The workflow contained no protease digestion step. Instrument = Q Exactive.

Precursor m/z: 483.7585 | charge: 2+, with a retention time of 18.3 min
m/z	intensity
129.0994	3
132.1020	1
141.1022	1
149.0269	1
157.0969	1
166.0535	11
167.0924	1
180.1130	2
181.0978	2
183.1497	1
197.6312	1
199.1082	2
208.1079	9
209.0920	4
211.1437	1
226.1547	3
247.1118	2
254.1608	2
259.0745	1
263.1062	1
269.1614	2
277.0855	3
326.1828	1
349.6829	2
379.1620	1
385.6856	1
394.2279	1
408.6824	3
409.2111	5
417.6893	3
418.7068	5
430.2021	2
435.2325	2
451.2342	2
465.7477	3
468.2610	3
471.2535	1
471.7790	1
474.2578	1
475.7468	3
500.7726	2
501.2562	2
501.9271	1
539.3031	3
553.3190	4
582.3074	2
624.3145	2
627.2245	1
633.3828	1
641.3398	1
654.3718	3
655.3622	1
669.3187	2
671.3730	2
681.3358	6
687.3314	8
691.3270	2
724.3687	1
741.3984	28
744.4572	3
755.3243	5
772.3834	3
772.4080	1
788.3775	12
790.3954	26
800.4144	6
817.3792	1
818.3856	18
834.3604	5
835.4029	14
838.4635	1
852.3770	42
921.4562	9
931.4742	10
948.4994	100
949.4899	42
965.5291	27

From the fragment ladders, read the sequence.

The precursor appears at m/z 483.7585 with charge 2+; its neutral mass is 965.502 Da.

Stepping through the y ions from the C-terminus, beginning from water plus a proton (19.018):
y1 132.1020: +113.0842 = L/I
y2 269.1614: +137.0594 = H
y3 326.1828: +57.0214 = G
y5 553.3190: +227.1362 = perhaps A + R, or L/I + N, or Q + V (order unknown)
y6 654.3718: +101.0528 = T
y7 741.3984: +87.0266 = S
y8 838.4635: +97.0651 = P
Last y ion to MH+: 128.05 = Q

Beginning at a proton (1.007), read the b ions from the N-terminus:
b ion 641.3398: +640.3325 = a gap, not read here
b ion 835.4029: +194.0631 = perhaps G + H (order unknown)
Interval from the last b ion to the full peptide (MH+ less H2O): 113.10 = L/I

Partial sequence: QPST<227.1362>GHL. Read L as L or I.

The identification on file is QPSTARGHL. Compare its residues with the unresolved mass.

227.1362 Da is AR, whose residues add up to 227.138.
The whole peptide comes to 965.504 Da, against 965.502 measured.

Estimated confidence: firm
Interpreted peaks: 132.1020 [y1 +L], 269.1614 [y2 +H], 326.1828 [y3 +G], 553.3190 [y5 +AR], 654.3718 [y6 +T], 741.3984 [y7 +S], 838.4635 [y8 +P], 641.3398 [b6], 349.6829 [b7^2 +G], 835.4029 [b8 +H], 724.3687 [y7-17], 208.1079 [b2-18], 209.0920 [b2-17], 624.3145 [b6-17], 681.3358 [b7-17], 818.3856 [b8-17], 409.2111 [b8-18^2]
Likely co-fragmented peptide: IPKTSGSEM[+15.9949] (2+, m/z 483.23): 166.0535 [y1], 211.1437 [b2], 671.3730 [b7], 755.3243 [y7], 800.4144 [b8], 852.3770 [y8]